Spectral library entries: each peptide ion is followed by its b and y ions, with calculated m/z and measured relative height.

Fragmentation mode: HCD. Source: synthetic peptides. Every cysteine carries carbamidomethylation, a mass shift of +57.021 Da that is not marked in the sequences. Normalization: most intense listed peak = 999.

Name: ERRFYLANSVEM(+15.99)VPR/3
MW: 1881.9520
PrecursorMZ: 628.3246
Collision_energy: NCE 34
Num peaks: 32
175.1190 999 y1+
221.6297 170 b3++
272.1717 400 y2+
286.1510 40 b2+
295.1639 70 b4++
324.1627 20 y5++
371.2401 160 y3+
373.6969 30 y6++
376.6956 90 b5++
433.2376 130 b6++
442.2521 40 b3+
468.7561 160 b7++
518.2755 160 y4+
525.7776 250 b8++
566.2950 30 y10++
569.2936 300 b9++
589.3205 30 b4+
618.8278 320 b10++
647.3181 320 y5+
683.3491 749 b11++
746.3865 110 y6+
752.3839 50 b5+
756.8668 200 b12++
799.4114 30 y13++
806.4011 70 b13++
833.4186 110 y7+
854.9274 30 b14++
865.4679 20 b6+
936.5050 40 b7+
947.4615 80 y8+
1018.4986 50 y9+
1050.5480 30 b8+

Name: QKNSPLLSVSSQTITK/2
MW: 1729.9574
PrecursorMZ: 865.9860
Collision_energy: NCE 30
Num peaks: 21
147.1128 120 y1+
248.1605 380 y2+
257.1608 130 b2+
361.2445 120 y3+
371.2037 260 b3+
458.2358 220 b4+
462.2922 170 y4+
637.3718 50 y12++
668.3726 50 b6+
677.3828 170 y6+
764.4149 609 y7+
781.4567 100 b7+
792.9332 90 b15++
801.9567 310 y15++
863.4833 260 y8+
950.5153 939 y9+
1063.5994 440 y10+
1176.6835 120 y11+
1273.7362 999 y12+
1360.7682 310 y13+
1474.8112 539 y14+

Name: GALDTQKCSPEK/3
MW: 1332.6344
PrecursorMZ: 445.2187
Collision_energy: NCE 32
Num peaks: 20
129.0659 380 b2+
147.1128 250 y1+
242.1499 30 b3+
276.1554 60 y2+
373.2082 330 y3+
374.6866 40 y6++
438.7158 70 y7++
458.2245 40 b5+
460.2402 200 y4+
481.2240 20 b9++
489.2397 569 y8++
546.7531 999 y9++
586.2831 10 b6+
603.2952 789 y10++
620.2708 410 y5+
638.8137 20 y11++
748.3658 400 y6+
876.4244 100 y7+
977.4720 90 y8+
1092.4990 50 y9+